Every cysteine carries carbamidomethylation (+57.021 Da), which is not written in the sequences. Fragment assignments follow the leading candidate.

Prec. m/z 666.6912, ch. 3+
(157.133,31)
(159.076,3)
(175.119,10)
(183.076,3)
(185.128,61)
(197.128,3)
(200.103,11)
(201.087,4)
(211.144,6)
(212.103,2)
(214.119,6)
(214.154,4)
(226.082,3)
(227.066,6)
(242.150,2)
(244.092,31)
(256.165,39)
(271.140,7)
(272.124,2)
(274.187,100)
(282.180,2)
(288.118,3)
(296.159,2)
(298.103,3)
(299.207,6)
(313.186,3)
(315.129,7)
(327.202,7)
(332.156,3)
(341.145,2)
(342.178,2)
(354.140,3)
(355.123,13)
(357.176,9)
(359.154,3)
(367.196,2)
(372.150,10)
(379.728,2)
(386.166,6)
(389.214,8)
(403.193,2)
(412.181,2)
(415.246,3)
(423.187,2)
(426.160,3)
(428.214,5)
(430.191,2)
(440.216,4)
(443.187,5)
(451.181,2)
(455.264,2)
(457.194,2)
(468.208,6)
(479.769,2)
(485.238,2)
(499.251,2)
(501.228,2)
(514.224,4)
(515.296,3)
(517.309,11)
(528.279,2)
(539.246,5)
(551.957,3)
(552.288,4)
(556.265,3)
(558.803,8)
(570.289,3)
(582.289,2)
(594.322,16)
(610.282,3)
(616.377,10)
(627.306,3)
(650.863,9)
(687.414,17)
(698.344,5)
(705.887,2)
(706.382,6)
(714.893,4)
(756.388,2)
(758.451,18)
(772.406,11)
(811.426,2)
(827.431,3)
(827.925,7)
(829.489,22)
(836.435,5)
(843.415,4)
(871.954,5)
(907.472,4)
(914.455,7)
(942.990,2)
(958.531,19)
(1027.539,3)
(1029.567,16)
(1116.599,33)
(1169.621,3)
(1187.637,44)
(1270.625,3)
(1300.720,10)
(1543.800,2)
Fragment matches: 274.187 (y2); 185.128 (b2); 1187.637 (y12); 256.165 (b3); 1116.599 (y11); 157.133 (a2); 244.092 (internal QD); 829.489 (y8); 958.531 (y9); 758.451 (y7); 687.414 (y6); 1029.567 (y10); 594.322 (y12++); 772.406 (y15++); 517.309 (y4); 200.103 (internal AQ); 372.150 (internal QDQ); 616.377 (y5); 175.119 (y1); 1300.720 (y13); 357.176 (internal DQI); 650.863 (y13++); 389.214 (y3); 558.803 (y11++); 827.925 (y16-NH3++); 327.202 (b4); 315.129 (internal AQD); 271.140 (internal AAQ); 299.207 (a4); 706.382 (y14-NH3++); 386.166 (internal AAQD); 214.119 (internal AAA); 836.435 (y16++); 871.954 (y17++); 698.344 (b7); 443.187 (internal AQDQ); 428.214 (internal DQIA); 907.472 (y18++); 714.893 (y14++); 214.154 (internal QI-CO); 201.087 (internal AE); 183.076 (internal AE-H2O); 313.186 (internal QIA); 415.246 (y8++); 359.154 (internal ASAE); 159.076 (internal AS); 570.289 (b6); 288.118 (internal SAE); 827.431 (y16-H2O++); 1169.621 (y12-H2O); 242.150 (internal QI); 1543.800 (y15); 342.178 (internal AAAQ); 705.887 (y14-H2O++); 485.238 (internal QDQI); 455.264 (b5); 272.124 (internal AEA); 811.426 (b8); 379.728 (y7++); 479.769 (y9++); 942.990 (y19++)
Likeliest peptide: LAAAQDQIASAEAAAVKDVR (prob. 0.99)
PTMs: none
Molecular formula: C84H144N26O30
Calculated monoisotopic mass: 1997.0542 Da
Intensity explained: 84%
Cleavages seen: 19 of 19
Source protein: ATP synthase subunit b (atpF, Q5LNH2)
Protein positions: 131-150
Order not shown by the fragments: none

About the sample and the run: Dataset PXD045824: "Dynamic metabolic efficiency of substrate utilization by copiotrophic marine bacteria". Organisms in this study: Alteromonas macleodii and Ruegeria pomeroyi DSS-3. Sample conditions: strain: DSS-3; material: cells; medium: glucose + acetate. Peptides were generated by digestion with trypsin. These spectra were measured on Orbitrap Fusion.